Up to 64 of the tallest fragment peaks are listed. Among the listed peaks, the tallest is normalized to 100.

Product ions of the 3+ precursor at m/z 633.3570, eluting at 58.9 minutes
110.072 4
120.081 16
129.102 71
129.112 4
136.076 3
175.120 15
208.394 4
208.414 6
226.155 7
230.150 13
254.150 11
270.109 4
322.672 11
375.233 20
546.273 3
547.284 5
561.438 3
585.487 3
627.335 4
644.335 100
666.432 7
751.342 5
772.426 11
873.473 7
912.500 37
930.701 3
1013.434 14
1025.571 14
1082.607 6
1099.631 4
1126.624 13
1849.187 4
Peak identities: imm. R at 129.112; y_1 at 175.120; KP internal at 226.155; TK internal at 230.150; PGD internal at 270.109; y_6 2+ at 322.672; y_3 at 375.233; y_5 at 547.284; y_6 at 644.335; b_5 at 666.432; y_7 at 772.426; y_8 at 873.473; b_7 at 912.500; b_8 at 1025.571; b_9 at 1126.624
Best match: (+42.01)-LRLLQMDLTKPGDISR
Confidence in the match: leaning
Neutral mass: 1897.049 Da

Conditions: The sample is from Homo sapiens. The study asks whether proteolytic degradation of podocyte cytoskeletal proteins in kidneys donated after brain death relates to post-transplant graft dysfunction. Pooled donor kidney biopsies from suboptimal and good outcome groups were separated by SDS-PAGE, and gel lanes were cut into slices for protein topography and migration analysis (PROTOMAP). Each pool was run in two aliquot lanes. The sample: run type: fraction series; material: kidney cortex biopsy, pooled; fraction: gel slice 15. Protease used: trypsin. These spectra were measured on Q Exactive HF.